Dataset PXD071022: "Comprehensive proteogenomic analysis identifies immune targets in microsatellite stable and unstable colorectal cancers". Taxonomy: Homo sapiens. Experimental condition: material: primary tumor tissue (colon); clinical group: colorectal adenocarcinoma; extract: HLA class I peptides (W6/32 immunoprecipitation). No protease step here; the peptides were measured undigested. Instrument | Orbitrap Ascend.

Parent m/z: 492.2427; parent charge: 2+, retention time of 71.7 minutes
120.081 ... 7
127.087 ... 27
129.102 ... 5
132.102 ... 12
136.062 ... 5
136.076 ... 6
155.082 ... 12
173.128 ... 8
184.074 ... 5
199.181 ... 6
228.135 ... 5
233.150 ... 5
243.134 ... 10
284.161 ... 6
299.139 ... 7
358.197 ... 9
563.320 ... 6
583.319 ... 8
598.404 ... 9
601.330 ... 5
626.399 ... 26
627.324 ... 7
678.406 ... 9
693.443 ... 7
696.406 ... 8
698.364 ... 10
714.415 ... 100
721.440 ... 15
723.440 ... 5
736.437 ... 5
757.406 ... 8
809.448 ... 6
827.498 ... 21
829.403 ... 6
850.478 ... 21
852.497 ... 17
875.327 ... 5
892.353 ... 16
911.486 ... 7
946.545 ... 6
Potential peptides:
- GPMAYARAF 0.90
Formula: C45H66N12O11S | Explained intensity: 16% | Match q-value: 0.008 | From protein: Dedicator of cytokinesis protein 10 (DOCK10, Q96BY6) | Location: 2072-2080 | Protein's organism: Homo sapiens
Peak labels: y5 = 627.32, y6 = 698.36, y7 = 829.40, b2 = 155.08, a2 = 127.09, Imm-F = 120.08, Imm-Y = 136.08
Another precursor seems to contribute: GPLPRTVEL (2+, m/z 491.29): y1 = 132.10, y6 = 714.42, b7 = 721.44, y7 = 827.50, b8 = 850.48